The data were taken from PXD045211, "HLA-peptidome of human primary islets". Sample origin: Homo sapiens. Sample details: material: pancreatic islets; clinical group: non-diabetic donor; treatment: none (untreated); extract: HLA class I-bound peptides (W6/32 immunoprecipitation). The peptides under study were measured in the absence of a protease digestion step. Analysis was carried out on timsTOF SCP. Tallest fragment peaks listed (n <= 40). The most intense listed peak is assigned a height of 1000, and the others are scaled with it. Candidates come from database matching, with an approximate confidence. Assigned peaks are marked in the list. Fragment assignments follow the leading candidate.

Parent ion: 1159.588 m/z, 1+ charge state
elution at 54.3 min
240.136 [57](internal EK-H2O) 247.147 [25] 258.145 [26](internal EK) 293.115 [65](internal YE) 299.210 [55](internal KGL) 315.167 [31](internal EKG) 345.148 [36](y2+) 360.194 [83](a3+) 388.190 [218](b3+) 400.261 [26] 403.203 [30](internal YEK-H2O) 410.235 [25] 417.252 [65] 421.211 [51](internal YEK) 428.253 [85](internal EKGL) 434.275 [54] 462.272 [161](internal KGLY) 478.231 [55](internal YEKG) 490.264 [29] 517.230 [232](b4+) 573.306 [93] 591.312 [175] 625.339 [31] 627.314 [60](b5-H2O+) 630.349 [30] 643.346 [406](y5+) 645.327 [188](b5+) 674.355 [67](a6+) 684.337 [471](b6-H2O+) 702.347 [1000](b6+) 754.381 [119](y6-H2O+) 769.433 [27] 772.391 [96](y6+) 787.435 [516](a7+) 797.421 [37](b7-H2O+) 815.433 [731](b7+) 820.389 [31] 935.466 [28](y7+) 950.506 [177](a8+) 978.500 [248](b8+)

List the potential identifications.
  [-17.0265]-QLYEKGLYY	high, 99%